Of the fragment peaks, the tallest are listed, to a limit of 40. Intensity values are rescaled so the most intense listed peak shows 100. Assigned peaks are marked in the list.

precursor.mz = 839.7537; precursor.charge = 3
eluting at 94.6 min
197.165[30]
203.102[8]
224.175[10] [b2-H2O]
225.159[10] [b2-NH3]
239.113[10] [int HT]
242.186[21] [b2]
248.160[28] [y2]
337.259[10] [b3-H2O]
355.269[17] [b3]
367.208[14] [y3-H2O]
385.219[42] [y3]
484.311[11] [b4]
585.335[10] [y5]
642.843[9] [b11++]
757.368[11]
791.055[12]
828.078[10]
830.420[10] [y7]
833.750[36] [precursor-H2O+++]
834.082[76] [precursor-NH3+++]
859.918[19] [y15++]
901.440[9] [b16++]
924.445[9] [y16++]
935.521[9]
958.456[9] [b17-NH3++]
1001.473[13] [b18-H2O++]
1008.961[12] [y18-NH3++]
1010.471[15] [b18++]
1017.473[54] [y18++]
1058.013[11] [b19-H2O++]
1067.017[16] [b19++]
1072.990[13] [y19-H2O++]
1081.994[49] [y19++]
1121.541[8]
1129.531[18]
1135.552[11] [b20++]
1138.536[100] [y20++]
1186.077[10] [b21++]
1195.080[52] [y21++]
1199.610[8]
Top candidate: KLLEGEESRLESGMQNMSIHTK (99%)
Chemical formula: C104H177N31O37S2; Calculated monoisotopic mass: 2516.2363 Da; Share of listed intensity explained: 86%; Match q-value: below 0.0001; Order not fixed by the main ion series: G5-E6, S8-E11, S12-Q15

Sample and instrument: Organisms in this study: Homo sapiens and Mus musculus. The proteins were cleaved with trypsin. Which instrument? Q Exactive.